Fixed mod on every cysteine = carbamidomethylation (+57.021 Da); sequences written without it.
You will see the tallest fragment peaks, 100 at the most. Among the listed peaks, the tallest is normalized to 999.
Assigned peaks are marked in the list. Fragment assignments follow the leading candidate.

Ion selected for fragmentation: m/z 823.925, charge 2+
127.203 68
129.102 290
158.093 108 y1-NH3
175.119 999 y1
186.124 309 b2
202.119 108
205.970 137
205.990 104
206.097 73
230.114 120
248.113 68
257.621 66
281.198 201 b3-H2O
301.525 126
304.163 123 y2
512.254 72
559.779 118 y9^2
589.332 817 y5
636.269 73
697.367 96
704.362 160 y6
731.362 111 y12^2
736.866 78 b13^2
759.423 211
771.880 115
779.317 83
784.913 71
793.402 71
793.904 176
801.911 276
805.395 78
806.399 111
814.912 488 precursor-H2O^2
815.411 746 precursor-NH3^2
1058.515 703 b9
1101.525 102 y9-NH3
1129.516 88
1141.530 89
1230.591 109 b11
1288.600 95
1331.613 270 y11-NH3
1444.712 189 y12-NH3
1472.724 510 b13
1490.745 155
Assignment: GKITEEERDATLER
Match probability: 99%
Modifications: none
Theoretical neutral mass: 1645.8271 Da
Bonds covered: 7 of 13
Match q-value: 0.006

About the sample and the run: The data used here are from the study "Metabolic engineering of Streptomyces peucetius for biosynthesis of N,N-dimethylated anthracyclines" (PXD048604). Species sampled: Streptomyces peucetius subsp. caesius. Digestion enzyme: trypsin. The mass spectrometer used was Q Exactive HF, with HCD as the fragmentation method.